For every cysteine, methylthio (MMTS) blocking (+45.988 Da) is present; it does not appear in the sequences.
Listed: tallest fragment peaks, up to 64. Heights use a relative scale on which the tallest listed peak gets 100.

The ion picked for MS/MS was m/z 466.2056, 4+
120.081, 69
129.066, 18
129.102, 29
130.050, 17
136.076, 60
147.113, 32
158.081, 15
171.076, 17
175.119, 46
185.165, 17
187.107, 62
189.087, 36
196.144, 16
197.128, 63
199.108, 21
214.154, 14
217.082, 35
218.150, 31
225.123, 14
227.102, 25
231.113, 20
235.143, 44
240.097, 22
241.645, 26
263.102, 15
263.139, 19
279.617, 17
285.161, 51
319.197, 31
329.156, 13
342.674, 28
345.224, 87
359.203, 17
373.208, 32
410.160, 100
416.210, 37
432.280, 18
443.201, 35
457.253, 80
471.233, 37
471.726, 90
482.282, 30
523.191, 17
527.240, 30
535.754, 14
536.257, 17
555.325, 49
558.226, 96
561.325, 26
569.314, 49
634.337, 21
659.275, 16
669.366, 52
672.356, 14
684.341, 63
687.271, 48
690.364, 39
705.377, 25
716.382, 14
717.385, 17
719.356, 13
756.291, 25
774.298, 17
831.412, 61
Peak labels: 175.119 y1; 345.224 y3; 482.282 y4; 241.645 y4++; 569.314 y5; 285.161 y5++; 684.341 y6; 342.674 y6++; 831.412 y7; 416.210 y7++; 329.156 b3; 443.201 b4; 558.226 b5; 279.617 b5++; 687.271 b6; 774.298 b7; 471.233 y8-H2O++; 471.726 y8-NH3++; 535.754 y9-H2O++; 756.291 b7-H2O; 659.275 a6; 189.087 int(ES-CO); 217.082 int(ES); 263.102 int(FD); 120.081 immonium F; 536.257 y9-H2O++ isotope
Best candidate: DGRNDESEQFDSHGLR (prob. 0.99)
PTMs: none; Precursor error: -2.9 ppm; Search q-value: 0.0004; Source protein: Uncharacterized protein (AXG93_673s1050, A0A176WI98); Cleavage: one end was not made by the enzyme

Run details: The sample was obtained from Marchantia polymorpha. For digestion, trypsin was used. MS2 spectra: HCD, acquired on Orbitrap Exploris 480.